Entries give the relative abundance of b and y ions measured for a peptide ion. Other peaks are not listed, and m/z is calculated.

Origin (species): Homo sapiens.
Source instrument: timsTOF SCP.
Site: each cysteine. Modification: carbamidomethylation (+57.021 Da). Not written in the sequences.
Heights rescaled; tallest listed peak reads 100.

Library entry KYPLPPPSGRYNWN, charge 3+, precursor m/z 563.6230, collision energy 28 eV
497.230 80 y8++
502.302 100 b4
599.355 24 b5
896.401 47 y7
993.454 20 y8

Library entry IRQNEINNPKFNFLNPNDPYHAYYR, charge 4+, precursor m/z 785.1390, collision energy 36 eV
270.192 89 b2
338.182 75 y2
355.174 62 y5++
436.706 54 y6++
485.233 92 y7++
501.246 58 y3
512.294 46 b4
540.283 61 b9++
542.746 24 y8++
572.283 35 y4
599.767 45 y9++
604.331 44 b10++
641.337 76 b5
648.294 79 y10++
677.865 37 b11++
705.315 100 y11++
709.342 42 y5
734.886 51 b12++
754.421 9 b6
808.421 25 b13++
835.392 60 y13++
864.963 48 b14++
868.464 28 b7
872.405 39 y6
892.413 31 y14++
921.984 61 b15++
969.458 32 y7
970.510 9 b16++
982.506 49 b8
1084.485 37 y8
1085.045 43 b18++
1295.580 21 y10

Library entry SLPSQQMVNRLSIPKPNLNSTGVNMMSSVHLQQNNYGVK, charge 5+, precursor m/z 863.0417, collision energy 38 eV
246.181 61 y2
303.203 84 y3
466.266 100 y4
475.738 46 y8++
571.293 87 b10++
580.309 20 y5
600.810 52 y10++
627.835 55 b11++
671.351 55 b12++
694.352 22 y6
737.376 70 y13++
802.896 86 y14++
822.410 55 y7
868.416 60 y15++
925.438 38 y16++
950.469 39 y8
1003.483 62 y18++
1141.578 37 b10
1153.618 9 b21++
1200.612 11 y10
1254.662 50 b11

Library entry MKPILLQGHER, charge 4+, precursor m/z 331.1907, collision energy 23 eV
304.162 79 y2
441.220 76 y3
470.280 62 b4
498.242 100 y4
531.806 82 y9++
626.300 66 y5
739.385 21 y6

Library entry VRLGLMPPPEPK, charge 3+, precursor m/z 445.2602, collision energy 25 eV
244.166 64 y2
270.187 71 b5++
332.687 98 y6++
369.261 81 b3
373.208 52 y3
426.282 70 b4
454.749 100 y8++
470.261 84 y4
539.366 78 b5
567.314 93 y5
664.366 60 y6
670.407 30 b6

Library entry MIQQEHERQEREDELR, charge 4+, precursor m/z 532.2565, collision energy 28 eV
288.203 25 y2
409.212 7 y6++
417.246 58 y3
473.733 100 y7++
532.273 54 y4
537.762 55 y8++
615.813 34 y9++
680.334 17 y10++

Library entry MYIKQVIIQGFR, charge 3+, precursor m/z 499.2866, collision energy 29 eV
295.111 19 b2
379.209 45 y3
507.267 58 y4
536.290 25 b4
544.832 13 y9++
620.352 100 y5
664.349 22 b5
682.906 35 y11++
733.436 44 y6
763.417 21 b6
832.504 20 y7
876.501 28 b7
960.562 22 y8
1088.657 20 y9

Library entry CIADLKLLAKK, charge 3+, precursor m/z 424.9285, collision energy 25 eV
274.122 32 b2
286.710 47 y5++
345.159 100 b3
346.245 40 y3
350.758 74 y6++
459.329 45 y4
460.186 33 b4
500.332 51 y9++
556.874 41 y10++
572.413 17 y5
700.508 35 y6
701.365 17 b6